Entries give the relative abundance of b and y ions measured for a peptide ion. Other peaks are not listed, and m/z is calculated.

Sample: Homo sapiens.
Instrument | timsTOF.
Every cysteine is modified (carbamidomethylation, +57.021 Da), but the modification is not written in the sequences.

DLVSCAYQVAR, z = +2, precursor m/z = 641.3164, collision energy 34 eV
415.219	44	b4
473.283	46	y4
636.346	38	y5
707.383	44	y6
867.414	56	y7
954.446	100	y8
1053.515	54	y9

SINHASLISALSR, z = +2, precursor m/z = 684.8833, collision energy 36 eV
262.151	50	y2
375.235	54	y3
446.272	56	y4
452.225	100	b4
523.262	43	b5
533.304	61	y5
610.294	38	b6
646.388	39	y6
723.378	23	b7
759.472	48	y7
836.462	36	b8
846.504	54	y8
917.541	36	y9
1054.600	28	y10
1168.643	45	y11

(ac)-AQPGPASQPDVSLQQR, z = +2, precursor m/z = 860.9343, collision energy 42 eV
396.188	45	b4
431.236	62	y3
493.241	41	b5
544.320	100	y4
564.278	42	b6
631.352	78	y5
730.421	55	y6
876.421	45	b9
942.500	95	y8
1070.559	52	y9
1157.591	70	y10
1325.681	43	y12
1382.702	14	y13

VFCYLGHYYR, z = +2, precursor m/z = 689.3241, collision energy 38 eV
338.182	68	y2
407.175	44	b3
501.246	41	y3
638.305	100	y4
683.322	87	b5
695.326	85	y5
740.344	37	b6
808.410	41	y6
971.473	68	y7
1131.504	27	y8
1278.572	32	y9

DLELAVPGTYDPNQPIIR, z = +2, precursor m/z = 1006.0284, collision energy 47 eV
358.161	35	b3
471.245	35	b4
542.282	100	b5
641.350	78	b6
837.494	79	y7
896.472	36	b9
952.521	31	y8
1115.584	37	y9
1273.654	25	y11
1370.706	22	y12
1469.775	69	y13